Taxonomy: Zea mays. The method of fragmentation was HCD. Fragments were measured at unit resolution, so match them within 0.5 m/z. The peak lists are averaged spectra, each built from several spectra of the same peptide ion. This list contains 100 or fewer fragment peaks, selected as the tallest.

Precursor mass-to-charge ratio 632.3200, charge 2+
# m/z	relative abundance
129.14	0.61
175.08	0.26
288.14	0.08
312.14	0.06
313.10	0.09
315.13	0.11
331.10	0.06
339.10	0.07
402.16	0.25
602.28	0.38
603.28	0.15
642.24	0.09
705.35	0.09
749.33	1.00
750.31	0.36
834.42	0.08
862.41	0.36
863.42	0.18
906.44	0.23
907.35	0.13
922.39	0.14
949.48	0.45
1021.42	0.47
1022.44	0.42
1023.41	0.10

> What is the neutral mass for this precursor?
Using (m/z − 1.00728) × 2, the mass is 1262.625 Da.

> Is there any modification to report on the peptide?
No, there is none to report.

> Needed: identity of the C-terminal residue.
Arginine [R].

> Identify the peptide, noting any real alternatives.
ADQSLFEAGVAR
Match probability: 99%

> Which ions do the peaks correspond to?
175.08 → y_1
602.28 → y_6
749.33 → y_7
862.41 → y_8
949.48 → y_9
315.13 → b_3
834.42 → a_8
402.16 → b_4 or y_4
603.28 → y_6 13C
750.31 → y_7 13C
863.42 → y_8 13C

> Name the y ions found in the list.
y1, y6, y7, y8 and y9.

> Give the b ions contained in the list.
b3.

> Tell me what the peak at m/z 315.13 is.
The peak at m/z 315.13 comes from b_3, that is, the first 3 residues (ADQ), charge 1+.